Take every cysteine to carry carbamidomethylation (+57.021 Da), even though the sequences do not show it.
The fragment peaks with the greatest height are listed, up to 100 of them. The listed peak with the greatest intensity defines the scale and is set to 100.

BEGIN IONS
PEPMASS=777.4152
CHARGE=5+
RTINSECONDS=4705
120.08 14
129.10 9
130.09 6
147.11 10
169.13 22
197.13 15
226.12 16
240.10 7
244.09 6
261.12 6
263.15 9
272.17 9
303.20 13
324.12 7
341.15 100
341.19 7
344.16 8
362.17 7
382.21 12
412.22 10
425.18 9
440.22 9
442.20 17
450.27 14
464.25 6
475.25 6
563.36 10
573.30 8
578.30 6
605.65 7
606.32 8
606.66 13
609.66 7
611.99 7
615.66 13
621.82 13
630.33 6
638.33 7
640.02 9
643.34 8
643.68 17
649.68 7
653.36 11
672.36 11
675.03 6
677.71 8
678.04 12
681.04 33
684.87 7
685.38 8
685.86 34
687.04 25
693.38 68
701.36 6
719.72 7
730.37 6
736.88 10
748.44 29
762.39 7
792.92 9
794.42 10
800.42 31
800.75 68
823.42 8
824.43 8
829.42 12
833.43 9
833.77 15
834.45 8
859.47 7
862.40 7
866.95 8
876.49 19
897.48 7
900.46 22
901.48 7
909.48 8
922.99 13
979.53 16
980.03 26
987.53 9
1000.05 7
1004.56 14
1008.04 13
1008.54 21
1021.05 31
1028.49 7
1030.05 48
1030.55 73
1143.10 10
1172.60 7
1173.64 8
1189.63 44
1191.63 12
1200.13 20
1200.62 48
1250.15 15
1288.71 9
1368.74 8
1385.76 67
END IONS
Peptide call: RRPDGASSVASSAKPYTILTPQDVPVGQQQGQLFGVK
Confidence in the match: 99%
Could also be: none found
Precursor mass error: +0.2 ppm; Intensity explained: 65%; Bonds covered: 19 of 36; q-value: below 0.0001; Source protein: PSP protein (TGME49_314740, S8G2M6); Location: 563-599; Neutral mass: 3882.040 Da; Residues whose order the peaks leave open: R1-D4, G5-A6, S7-A13, P15-I18, P21-Q22, G27-Q28, G31-Q32, G35-V36
Assignments: imm(F) = 120.08 | y1-H2O = 129.10 | y1-NH3 = 130.09 | y1 = 147.11 | int VP-CO = 169.13 | int VP = 197.13 | int PQ = 226.12 | int QD = 244.09 | int PY = 261.12 | b4++ = 263.15 | y3 = 303.20 | int PQD = 341.15 | int PYT-H2O = 344.16 | int PYT = 362.17 | int PVGQ = 382.21 | int PQDV = 440.22 | int TPQD = 442.20 | y4 = 450.27 | y5 = 563.36 | b18+++ = 615.66 | b13++ = 621.82 | int PVGQQQ = 638.33 | b6 = 653.36 | y13-NH3++ = 684.87 | y13-NH3++ 13C = 685.38 | b14++ = 685.86 | b20+++ = 687.04 | y13++ = 693.38 | y7 = 748.44 | y15++ = 800.42 | b24+++ = 833.43 | y8-NH3 = 859.47 | y8 = 876.49 | b18++ = 922.99 | b19++ = 979.53 | b19++ 13C = 980.03 | y9-NH3 = 987.53 | y9 = 1004.56 | b20-H2O++ = 1021.05 | b20++ = 1030.05 | b20++ 13C = 1030.55 | y11-NH3 = 1172.60 | y11 = 1189.63 | b23-NH3++ = 1191.63 | b23++ = 1200.13 | b23++ 13C = 1200.62 | y12 = 1288.71 | y13-NH3 = 1368.74 | y13 = 1385.76

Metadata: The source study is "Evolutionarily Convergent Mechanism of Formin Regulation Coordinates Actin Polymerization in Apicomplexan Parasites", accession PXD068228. Sample from Toxoplasma gondii ME49. Conditions of this sample: strain: ME49; extract: in-gel tryptic digest. The digesting enzyme was trypsin. Acquisition instrument: Orbitrap Eclipse.